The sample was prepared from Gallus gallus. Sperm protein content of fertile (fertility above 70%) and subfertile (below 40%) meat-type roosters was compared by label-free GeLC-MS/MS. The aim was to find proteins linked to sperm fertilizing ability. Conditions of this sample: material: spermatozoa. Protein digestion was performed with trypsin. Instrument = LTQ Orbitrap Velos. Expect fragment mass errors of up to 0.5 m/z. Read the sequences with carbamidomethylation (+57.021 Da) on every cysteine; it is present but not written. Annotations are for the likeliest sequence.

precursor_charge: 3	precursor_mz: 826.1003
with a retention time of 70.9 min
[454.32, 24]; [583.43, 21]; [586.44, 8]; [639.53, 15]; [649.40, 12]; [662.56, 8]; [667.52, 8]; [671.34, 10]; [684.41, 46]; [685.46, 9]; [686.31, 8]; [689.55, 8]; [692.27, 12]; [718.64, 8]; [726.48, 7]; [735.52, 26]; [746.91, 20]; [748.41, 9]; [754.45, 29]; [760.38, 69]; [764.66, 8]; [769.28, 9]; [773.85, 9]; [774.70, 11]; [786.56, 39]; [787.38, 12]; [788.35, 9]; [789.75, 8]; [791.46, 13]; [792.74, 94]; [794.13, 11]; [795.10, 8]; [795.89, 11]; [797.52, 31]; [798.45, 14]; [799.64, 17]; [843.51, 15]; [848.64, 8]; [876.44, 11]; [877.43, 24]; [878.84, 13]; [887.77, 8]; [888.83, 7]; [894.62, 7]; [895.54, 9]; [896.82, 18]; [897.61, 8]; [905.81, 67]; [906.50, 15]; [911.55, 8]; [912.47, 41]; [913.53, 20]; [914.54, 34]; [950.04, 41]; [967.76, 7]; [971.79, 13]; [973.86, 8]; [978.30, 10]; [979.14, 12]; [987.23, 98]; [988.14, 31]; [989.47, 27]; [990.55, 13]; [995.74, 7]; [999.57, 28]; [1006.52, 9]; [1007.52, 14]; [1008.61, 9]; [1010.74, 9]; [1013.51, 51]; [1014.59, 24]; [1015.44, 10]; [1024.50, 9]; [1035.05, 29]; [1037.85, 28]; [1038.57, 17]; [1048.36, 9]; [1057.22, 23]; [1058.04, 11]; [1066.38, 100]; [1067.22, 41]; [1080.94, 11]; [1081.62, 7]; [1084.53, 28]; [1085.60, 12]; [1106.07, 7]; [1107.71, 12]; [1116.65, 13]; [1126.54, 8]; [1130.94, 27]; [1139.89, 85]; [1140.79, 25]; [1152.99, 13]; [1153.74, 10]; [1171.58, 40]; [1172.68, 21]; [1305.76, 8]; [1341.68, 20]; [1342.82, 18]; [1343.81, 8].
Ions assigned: 454.32 is y4, 583.43 is y5 +E, 684.41 is y6 +T, 797.52 is y7 +L, 912.47 is y8 +D, 1013.51 is y9 +T, 1084.53 is y10 +A, 1171.58 is y11 +S, 586.44 is y11++, 1341.68 is y13 +GL, 671.34 is y13++, 735.52 is y14++ +K, 848.64 is y16++ +LL, 905.81 is y18++ +GG, 987.23 is y19++ +Y, 1037.85 is y20++ +T, 1066.38 is y21++ +G, 1139.89 is y22++ +F, 760.38 is y22+++, 792.74 is y23+++ +P, 1007.52 is b10, 1305.76 is b13 +KGL, 662.56 is y13-H2O++, 726.48 is y14-H2O++, 876.44 is b9-H2O, 989.47 is b10-H2O, 685.46 is y6 13C, 798.45 is y7 13C, 913.53 is y8 13C, 990.55 is b10-H2O 13C, 1008.61 is b10 13C, 1014.59 is y9 13C, 1085.60 is y10 13C, 1172.68 is y11 13C, 1342.82 is y13 13C
Peptide candidates: {"TPFGTYGGLLKGLSATDLTEHAAR": "99%"}
Mods: none
Formula: C110H174N30O35
Monoisotopic mass: 2475.2758 Da
Share of listed intensity explained: 54%
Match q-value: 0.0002
Observed mass: 2475.279 Da
Order not fixed by the main ion series: G12-L13, H21-R24